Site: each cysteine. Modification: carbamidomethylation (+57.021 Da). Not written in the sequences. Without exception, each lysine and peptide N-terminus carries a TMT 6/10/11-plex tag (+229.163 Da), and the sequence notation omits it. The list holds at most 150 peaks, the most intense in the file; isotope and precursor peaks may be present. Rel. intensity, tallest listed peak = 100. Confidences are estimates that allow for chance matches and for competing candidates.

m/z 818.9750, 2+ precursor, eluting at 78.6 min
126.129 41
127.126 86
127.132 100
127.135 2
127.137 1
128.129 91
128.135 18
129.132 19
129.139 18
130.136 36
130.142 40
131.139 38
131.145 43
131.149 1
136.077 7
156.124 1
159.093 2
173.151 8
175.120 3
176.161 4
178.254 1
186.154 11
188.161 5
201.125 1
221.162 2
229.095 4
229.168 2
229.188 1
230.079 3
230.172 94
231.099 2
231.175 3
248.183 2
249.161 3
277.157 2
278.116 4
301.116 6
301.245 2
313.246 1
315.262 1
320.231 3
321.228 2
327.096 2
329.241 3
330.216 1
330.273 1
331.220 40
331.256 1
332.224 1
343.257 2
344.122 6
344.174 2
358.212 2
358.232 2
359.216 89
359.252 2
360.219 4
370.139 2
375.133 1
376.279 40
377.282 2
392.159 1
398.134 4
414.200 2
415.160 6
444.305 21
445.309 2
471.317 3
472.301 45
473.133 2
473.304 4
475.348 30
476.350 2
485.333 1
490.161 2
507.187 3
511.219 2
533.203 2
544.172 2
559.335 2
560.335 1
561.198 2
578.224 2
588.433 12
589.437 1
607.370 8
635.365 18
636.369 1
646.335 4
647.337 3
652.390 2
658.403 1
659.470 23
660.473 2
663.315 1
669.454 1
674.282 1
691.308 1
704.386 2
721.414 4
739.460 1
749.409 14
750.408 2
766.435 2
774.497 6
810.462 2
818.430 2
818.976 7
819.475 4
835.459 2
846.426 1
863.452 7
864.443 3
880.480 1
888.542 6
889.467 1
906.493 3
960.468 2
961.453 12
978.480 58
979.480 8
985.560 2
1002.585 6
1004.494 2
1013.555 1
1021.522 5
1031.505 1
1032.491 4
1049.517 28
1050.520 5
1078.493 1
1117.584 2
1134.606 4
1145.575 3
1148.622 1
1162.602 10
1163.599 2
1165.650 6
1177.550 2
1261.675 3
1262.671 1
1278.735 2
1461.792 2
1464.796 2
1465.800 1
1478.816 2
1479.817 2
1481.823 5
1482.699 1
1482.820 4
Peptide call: EIYNNDAIVK - 0.99
Modified residues: only the fixed ones
Precursor mass error: +7.1 ppm
Bonds covered: 9 of 9
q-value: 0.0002
Protein: FAD dependent oxidoreductase (Dhaf_3145, B8G1B5)
Residues: 342-351
Taxon: Desulfitobacterium hafniense
Precursor neutral mass: 1635.935 Da
Order not shown by the fragments: none
Assigned peaks: tag reporter (126.13) | tag reporter (127.13) | tag reporter (127.13) | tag reporter (127.14) | tag reporter (127.14) | tag reporter (128.13) | tag reporter (128.14) | tag reporter (129.13) | tag reporter (129.14) | tag reporter (130.14) | tag reporter (130.14) | tag reporter (131.14) | tag reporter (131.15) | tag reporter (131.15) | immonium Y (136.08) | NN internal (229.10) | ND internal (230.08) | whole tag (230.17) | whole tag iso1 (231.18) | IY-CO internal (249.16) | IY internal (277.16) | YN internal (278.12) | NDA internal (301.12) | a1 (331.22) | a1 iso1 (332.22) | NND internal (344.12) | b1 (359.22) | y1-NH3 (359.25) | b1 iso1 (360.22) | y1 (376.28) | y1 iso1 (377.28) | YNN internal (392.16) | NDAI internal (414.20) | NNDA internal (415.16) | a2 (444.31) | a2 iso1 (445.31) | b2 (472.30) | b2 iso1 (473.30) | y2 (475.35) | y2 iso1 (476.35) | YNND internal (507.19) | y3 (588.43) | y3 iso1 (589.44) | a3 (607.37) | b3 (635.37) | b3 iso1 (636.37) | y4 (659.47) | y4 iso1 (660.47) | a4 (721.41) | b4 (749.41) | b4 iso1 (750.41) | y5 (774.50) | p-NH3++ (810.46) | p++ (818.98) | p++ iso1 (819.48) | a5 (835.46) | b5-NH3 (846.43) | b5 (863.45) | y6 (888.54) | b6-H2O (960.47) | b6-NH3 (961.45) | b6 (978.48) | b6 iso1 (979.48) | y7-NH3 (985.56) | y7 (1002.59) | a7 (1021.52) | b7-H2O (1031.51) | b7-NH3 (1032.49) | b7 (1049.52) | b7 iso1 (1050.52) | a8 (1134.61) | b8-NH3 (1145.58) | y8-NH3 (1148.62) | b8 (1162.60) | b8 iso1 (1163.60) | y8 (1165.65) | b9 (1261.68) | b9 iso1 (1262.67) | y9 (1278.74)

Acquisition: Species sampled: Desulfitobacterium hafniense DCB-2. Conditions of this sample: strain: DCB-2; material: cells; extract: OFF-Gel peptide fraction; fraction: 01. Enzyme used for proteolysis: trypsin. Acquired on Orbitrap Fusion Lumos with HCD.